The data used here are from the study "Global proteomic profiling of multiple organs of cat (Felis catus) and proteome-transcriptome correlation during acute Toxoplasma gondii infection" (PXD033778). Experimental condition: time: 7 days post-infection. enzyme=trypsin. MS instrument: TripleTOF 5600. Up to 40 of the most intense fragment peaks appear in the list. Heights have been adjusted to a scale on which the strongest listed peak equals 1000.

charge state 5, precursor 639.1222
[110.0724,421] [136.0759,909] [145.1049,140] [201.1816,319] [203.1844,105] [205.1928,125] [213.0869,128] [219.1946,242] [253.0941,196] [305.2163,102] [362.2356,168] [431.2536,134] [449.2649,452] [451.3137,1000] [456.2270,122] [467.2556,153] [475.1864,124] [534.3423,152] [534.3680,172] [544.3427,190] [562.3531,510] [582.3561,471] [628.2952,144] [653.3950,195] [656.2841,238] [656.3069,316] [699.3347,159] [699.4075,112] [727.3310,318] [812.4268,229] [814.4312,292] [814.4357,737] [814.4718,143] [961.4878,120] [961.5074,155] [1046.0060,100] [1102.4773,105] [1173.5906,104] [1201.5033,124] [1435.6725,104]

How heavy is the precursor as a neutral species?
3190.575 Da, the result of (m/z minus 1.00728) times 5.

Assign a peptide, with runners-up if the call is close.
(itraq8)-GSIHDFPDFDPSRDAEALYTAMK(itraq8) (high, 99%)

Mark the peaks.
{"imm(H)": 110.0724, "imm(Y)": 136.0759, "int(PD)": 213.0869, "int(HD)": 253.0941, "b(1)": 362.2356, "b(2)-H2O": 431.2536, "b(2)": 449.2649, "y(1)": 451.3137, "b(3)-H2O": 544.3427, "b(3)": 562.3531, "y(2)": 582.3561, "y(3)": 653.3950, "b(4)": 699.4075, "b(5)": 814.4357, "b(6)": 961.5074, "b(16)^2+": 1046.0060, "b(8)": 1173.5906, "b(10)": 1435.6725}

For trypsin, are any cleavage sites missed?
Missed cleavage count: 1; located after R13.

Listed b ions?
b1, b2, b3, b4, b5, b6, b8, b10 and b16.

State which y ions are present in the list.
y1, y2 and y3.

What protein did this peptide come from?
Annexin (ANXA6, A0ABI7Y8N5), residues 79 to 101.